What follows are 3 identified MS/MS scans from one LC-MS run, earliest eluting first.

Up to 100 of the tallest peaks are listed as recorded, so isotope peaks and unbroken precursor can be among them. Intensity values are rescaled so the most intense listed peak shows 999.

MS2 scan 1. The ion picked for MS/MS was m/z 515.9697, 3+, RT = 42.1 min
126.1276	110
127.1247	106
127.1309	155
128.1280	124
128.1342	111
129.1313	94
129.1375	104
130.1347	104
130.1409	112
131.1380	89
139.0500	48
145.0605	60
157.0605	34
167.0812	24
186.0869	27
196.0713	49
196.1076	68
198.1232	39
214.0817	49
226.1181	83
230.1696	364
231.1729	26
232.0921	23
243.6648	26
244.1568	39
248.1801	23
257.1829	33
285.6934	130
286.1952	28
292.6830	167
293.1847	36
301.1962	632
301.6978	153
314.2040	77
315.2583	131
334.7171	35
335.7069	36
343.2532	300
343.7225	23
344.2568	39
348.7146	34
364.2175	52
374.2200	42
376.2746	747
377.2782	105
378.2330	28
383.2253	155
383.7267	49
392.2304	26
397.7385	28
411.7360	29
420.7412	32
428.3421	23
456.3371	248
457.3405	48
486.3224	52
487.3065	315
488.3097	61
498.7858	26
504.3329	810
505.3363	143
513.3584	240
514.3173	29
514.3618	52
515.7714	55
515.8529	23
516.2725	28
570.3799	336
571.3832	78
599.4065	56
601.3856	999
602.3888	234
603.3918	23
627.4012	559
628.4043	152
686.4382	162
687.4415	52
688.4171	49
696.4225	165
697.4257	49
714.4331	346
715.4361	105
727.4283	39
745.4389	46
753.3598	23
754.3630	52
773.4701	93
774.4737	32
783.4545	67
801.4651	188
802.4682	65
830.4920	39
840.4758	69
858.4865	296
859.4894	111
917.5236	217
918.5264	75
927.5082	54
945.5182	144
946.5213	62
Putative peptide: (tmt)-ILGGGSSGSPQK(tmt), 0.99
What each peak is: reporter 126.1276; reporter 127.1247; reporter 127.1309; reporter 128.1280; reporter 128.1342; reporter 129.1313; reporter 129.1375; reporter 130.1347; reporter 130.1409; reporter 131.1380; int(GS) 145.0605; int(PQ-CO) 198.1232; int(GSS-H2O) 214.0817; int(PQ) 226.1181; cleaved tag 230.1696; cleaved tag isotope 231.1729; int(GSS) 232.0921; y2-NH3++ 244.1568; y3-NH3++ 292.6830; y3-NH3++ isotope 293.1847; y3++ 301.1962; y3++ isotope 301.6978; a1+ 315.2583; y4-H2O++ 335.7069; b1+ 343.2532; b1+ isotope 344.2568; y5-H2O++ 364.2175; y1+ 376.2746; y1+ isotope 377.2782; a2+ 428.3421; b2+ 456.3371; b2+ isotope 457.3405; y2-H2O+ 486.3224; y2-NH3+ 487.3065; y2-NH3+ isotope 488.3097; y2+ 504.3329; y2+ isotope 505.3363; b3+ 513.3584; b3+ isotope 514.3618; b4+ 570.3799; b4+ isotope 571.3832; a5+ 599.4065; y3+ 601.3856; y3+ isotope 602.3888; y3+ 2nd isotope 603.3918; b5+ 627.4012; b5+ isotope 628.4043; a6+ 686.4382; a6+ isotope 687.4415; y4+ 688.4171; b6-H2O+ 696.4225; b6-H2O+ isotope 697.4257; b6+ 714.4331; b6+ isotope 715.4361; y5-H2O+ 727.4283; y5+ 745.4389; a7+ 773.4701; a7+ isotope 774.4737; b7-H2O+ 783.4545; b7+ 801.4651; b7+ isotope 802.4682; a8+ 830.4920; b8-H2O+ 840.4758; b8+ 858.4865; b8+ isotope 859.4894; a9+ 917.5236; a9+ isotope 918.5264; b9-H2O+ 927.5082; b9+ 945.5182; b9+ isotope 946.5213

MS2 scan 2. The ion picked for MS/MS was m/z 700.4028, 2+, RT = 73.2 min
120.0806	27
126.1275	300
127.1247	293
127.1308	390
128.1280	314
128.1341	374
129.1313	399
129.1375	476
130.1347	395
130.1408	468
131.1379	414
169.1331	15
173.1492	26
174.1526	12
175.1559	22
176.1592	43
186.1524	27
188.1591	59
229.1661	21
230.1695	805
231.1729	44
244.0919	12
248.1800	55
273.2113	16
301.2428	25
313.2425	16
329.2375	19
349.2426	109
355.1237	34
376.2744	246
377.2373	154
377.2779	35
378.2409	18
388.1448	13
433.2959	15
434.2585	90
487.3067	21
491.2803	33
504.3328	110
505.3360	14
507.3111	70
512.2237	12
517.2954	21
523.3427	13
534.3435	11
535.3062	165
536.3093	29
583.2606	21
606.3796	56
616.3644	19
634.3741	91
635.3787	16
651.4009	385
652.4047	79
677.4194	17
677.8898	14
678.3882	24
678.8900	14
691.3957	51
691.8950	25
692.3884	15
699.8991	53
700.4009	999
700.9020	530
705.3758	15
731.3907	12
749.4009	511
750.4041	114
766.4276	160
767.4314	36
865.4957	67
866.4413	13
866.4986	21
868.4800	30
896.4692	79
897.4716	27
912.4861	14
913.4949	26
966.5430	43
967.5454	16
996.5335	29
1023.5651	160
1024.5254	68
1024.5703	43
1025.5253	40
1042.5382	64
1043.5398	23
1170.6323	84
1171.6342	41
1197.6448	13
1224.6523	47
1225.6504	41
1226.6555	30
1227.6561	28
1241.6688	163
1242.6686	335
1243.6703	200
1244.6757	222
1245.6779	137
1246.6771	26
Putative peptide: (tmt)-FGTVDFQK(tmt), 0.99
What each peak is: F immonium 120.0806; reporter 126.1275; reporter 127.1247; reporter 127.1308; reporter 128.1280; reporter 128.1341; reporter 129.1313; reporter 129.1375; reporter 130.1347; reporter 130.1408; reporter 131.1379; cleaved tag 230.1695; cleaved tag isotope 231.1729; a1+ 349.2426; y1+ 376.2744; b1+ 377.2373; y1+ isotope 377.2779; b1+ isotope 378.2409; b2+ 434.2585; y2-NH3+ 487.3067; y2+ 504.3328; y2+ isotope 505.3360; a3+ 507.3111; b3-H2O+ 517.2954; b3+ 535.3062; b3+ isotope 536.3093; a4+ 606.3796; b4-H2O+ 616.3644; b4+ 634.3741; b4+ isotope 635.3787; y3+ 651.4009; y3+ isotope 652.4047; prec-H2O++ 691.3957; prec-H2O++ isotope 691.8950; prec++ 700.4009; prec++ isotope 700.9020; b5-H2O+ 731.3907; b5+ 749.4009; b5+ isotope 750.4041; y4+ 766.4276; y4+ isotope 767.4314; y5+ 865.4957; y5+ isotope 866.4986; a6+ 868.4800; b6+ 896.4692; b6+ isotope 897.4716; y6+ 966.5430; y6+ isotope 967.5454; a7+ 996.5335; y7+ 1023.5651; b7+ 1024.5254; y7+ isotope 1024.5703; b7+ isotope 1025.5253

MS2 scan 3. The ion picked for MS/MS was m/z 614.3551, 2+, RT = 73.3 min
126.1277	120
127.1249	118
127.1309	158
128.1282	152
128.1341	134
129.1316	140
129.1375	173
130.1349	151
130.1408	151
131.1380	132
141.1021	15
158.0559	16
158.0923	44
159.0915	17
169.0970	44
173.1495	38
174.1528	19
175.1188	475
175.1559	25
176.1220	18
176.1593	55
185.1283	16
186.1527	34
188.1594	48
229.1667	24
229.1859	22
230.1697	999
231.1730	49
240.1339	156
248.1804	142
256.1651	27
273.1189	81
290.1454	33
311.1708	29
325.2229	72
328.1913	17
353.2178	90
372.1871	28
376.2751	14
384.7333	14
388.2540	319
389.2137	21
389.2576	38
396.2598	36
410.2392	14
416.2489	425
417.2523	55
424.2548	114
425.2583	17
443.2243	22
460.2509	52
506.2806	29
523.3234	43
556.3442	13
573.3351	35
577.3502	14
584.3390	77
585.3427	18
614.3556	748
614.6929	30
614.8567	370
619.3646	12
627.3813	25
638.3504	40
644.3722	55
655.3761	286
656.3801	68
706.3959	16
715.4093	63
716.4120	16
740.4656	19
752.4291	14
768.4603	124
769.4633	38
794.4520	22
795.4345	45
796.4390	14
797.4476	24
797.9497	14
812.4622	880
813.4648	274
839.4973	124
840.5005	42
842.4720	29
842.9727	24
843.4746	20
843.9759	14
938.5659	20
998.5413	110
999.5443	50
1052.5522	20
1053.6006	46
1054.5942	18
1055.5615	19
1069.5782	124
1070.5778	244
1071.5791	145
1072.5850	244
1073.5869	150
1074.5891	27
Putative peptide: (tmt)-WPAAIAVDR, 0.99
What each peak is: reporter 126.1277; reporter 127.1249; reporter 127.1309; reporter 128.1282; reporter 128.1341; reporter 129.1316; reporter 129.1375; reporter 130.1349; reporter 130.1408; reporter 131.1380; int(PA-CO) 141.1021; y1-NH3+ 158.0923; W immonium 159.0915; int(PA) 169.0970; y1+ 175.1188; y1+ isotope 176.1220; int(AI) 185.1283; cleaved tag 230.1697; cleaved tag isotope 231.1730; int(PAA) 240.1339; int(AAI) 256.1651; y2-NH3+ 273.1189; y2+ 290.1454; int(PAAI) 353.2178; y3-NH3+ 372.1871; a1+ 388.2540; y3+ 389.2137; a1+ isotope 389.2576; b1+ 416.2489; b1+ isotope 417.2523; int(PAAIA) 424.2548; int(PAAIA) isotope 425.2583; y4-NH3+ 443.2243; y4+ 460.2509; int(PAAIAV) 523.3234; a3+ 556.3442; y5+ 573.3351; b3+ 584.3390; b3+ isotope 585.3427; prec++ 614.3556; prec++ isotope 614.8567; a4+ 627.3813; y6+ 644.3722; b4+ 655.3761; b4+ isotope 656.3801; y7+ 715.4093; y7+ isotope 716.4120; a5+ 740.4656; b5+ 768.4603; b5+ isotope 769.4633; y8-H2O+ 794.4520; y8-NH3+ 795.4345; y8-NH3+ isotope 796.4390; y8+ 812.4622; y8+ isotope 813.4648; b6+ 839.4973; b6+ isotope 840.5005; b7+ 938.5659; b8+ 1053.6006

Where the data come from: Species: Drosophila melanogaster. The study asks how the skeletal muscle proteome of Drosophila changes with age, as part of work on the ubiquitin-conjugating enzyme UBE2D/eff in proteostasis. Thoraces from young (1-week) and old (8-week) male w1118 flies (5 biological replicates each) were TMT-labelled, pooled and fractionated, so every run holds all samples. Thoraces (50 per sample) homogenised in 8 M urea, LysC/trypsin digestion, TMT 10-plex labelling, pooled, basic pH reverse-phase fractionation, acidic pH C18 nanoLC-MS/MS on Orbitrap Fusion, data-dependent HCD. Sample conditions: run type: fraction series; strain: w1118; material: thorax (skeletal muscle), male; mixed conditions: age 1 week and 8 weeks; fraction: 4. Protease for the digest: trypsin. Fragmentation by HCD; spectra measured on Orbitrap Fusion.